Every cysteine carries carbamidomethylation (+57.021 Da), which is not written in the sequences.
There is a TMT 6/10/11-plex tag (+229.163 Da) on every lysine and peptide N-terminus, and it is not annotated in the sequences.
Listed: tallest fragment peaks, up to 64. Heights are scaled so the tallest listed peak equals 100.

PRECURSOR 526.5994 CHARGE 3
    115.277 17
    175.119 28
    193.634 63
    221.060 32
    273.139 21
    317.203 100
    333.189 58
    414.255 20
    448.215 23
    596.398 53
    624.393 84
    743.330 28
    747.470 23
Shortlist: {"SPPLLES[Phospho]PDASR": "99%"}
PTMs: phosphorylation on S7
Formula: C62[13C]4H110N16[15N]O25P
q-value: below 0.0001
Taxon: Mus musculus
Order taken from the database: P3-L4, L5-S7, A10-S11
Ions assigned: y1 175.12, y5++ 273.14, b1 317.20, y3 333.19, b2 414.26, y4 448.22, a4 596.40, b4 624.39, y7-H3PO4 743.33

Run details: Organism of origin: Mus musculus. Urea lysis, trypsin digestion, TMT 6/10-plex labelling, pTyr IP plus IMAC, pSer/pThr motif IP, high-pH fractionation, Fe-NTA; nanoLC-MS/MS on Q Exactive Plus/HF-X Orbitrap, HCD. Proteins were subjected to digestion with trypsin. The method of fragmentation was HCD.